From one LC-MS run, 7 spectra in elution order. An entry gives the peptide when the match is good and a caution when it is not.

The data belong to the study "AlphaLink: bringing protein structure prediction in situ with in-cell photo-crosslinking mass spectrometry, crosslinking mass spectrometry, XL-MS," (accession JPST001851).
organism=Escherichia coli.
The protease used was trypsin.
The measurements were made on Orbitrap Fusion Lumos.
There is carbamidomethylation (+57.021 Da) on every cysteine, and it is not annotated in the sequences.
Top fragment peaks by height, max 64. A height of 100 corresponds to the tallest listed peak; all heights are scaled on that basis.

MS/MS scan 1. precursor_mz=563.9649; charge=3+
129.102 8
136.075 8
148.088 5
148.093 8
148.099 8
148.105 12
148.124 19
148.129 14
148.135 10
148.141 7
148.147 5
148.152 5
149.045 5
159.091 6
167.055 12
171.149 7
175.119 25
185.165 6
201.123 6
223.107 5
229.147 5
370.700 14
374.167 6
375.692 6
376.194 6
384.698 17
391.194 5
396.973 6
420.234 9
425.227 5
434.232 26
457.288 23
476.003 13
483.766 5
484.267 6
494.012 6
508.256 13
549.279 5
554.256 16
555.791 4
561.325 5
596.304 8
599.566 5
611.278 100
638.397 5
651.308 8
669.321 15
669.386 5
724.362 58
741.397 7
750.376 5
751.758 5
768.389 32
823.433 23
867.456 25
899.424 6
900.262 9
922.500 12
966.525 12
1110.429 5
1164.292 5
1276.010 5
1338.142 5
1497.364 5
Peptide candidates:
  LSNDPQLVAFPWFR (prob. 70%)
Fragment matches: 159.091 -> imm. W, 175.119 -> y1, 201.123 -> b2, 750.376 -> b7-H2O, 768.389 -> b7, 823.433 -> y6, 867.456 -> b8, 922.500 -> y7

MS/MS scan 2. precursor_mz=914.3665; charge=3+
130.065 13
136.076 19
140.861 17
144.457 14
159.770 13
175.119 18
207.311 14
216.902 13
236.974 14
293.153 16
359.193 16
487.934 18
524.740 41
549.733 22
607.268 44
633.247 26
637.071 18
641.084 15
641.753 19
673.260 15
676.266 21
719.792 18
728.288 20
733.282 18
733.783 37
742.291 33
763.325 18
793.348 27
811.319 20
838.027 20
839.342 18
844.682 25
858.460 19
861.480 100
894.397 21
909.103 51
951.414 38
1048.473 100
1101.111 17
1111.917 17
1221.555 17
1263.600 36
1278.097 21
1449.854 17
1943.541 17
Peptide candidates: unassigned

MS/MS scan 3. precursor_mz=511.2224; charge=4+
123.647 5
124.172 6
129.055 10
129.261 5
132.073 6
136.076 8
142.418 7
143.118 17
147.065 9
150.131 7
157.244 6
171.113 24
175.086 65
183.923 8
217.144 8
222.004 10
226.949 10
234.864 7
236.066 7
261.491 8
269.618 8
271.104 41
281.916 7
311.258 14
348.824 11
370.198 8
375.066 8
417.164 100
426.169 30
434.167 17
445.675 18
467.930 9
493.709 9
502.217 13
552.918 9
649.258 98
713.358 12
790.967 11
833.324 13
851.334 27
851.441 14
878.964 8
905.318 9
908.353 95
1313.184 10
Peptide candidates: none found

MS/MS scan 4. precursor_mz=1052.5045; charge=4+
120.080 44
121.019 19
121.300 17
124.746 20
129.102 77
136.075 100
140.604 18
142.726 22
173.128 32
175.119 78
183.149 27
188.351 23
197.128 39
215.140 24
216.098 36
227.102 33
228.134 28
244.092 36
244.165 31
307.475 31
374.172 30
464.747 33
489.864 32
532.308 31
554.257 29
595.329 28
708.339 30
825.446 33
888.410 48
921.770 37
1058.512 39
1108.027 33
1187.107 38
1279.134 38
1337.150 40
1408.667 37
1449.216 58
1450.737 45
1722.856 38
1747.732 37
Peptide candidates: no confident match

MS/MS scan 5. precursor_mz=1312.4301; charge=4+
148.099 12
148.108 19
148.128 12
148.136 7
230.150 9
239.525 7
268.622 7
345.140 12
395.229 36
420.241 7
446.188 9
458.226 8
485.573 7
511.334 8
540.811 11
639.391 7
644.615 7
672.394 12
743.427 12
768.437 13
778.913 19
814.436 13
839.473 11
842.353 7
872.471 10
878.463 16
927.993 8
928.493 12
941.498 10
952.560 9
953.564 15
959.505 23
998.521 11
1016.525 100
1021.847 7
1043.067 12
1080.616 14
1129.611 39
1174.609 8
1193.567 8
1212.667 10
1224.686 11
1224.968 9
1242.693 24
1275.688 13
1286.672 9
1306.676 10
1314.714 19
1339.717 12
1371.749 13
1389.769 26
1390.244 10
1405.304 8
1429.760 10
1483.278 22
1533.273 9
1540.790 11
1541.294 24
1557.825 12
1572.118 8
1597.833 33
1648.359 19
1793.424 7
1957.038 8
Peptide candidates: unknown

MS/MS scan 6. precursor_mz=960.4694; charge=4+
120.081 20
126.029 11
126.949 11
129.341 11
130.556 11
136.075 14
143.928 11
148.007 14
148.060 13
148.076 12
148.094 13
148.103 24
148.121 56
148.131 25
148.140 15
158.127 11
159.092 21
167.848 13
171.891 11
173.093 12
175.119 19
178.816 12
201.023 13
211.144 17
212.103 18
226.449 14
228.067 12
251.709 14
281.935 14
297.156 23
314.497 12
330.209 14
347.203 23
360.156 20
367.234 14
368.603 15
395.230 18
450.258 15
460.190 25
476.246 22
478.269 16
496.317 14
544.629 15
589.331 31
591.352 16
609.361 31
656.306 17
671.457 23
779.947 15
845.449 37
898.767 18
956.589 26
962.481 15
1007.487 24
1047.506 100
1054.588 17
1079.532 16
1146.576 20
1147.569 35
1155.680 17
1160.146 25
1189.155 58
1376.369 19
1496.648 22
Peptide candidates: unassigned

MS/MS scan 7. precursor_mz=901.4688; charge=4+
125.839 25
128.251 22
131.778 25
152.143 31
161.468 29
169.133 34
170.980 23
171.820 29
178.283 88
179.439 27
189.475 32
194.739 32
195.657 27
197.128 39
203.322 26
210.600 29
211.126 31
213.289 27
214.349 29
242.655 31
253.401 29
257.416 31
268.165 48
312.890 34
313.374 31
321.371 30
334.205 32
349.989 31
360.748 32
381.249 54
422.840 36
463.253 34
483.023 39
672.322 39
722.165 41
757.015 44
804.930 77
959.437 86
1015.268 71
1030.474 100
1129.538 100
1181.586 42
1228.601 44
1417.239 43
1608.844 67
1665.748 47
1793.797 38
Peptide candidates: none found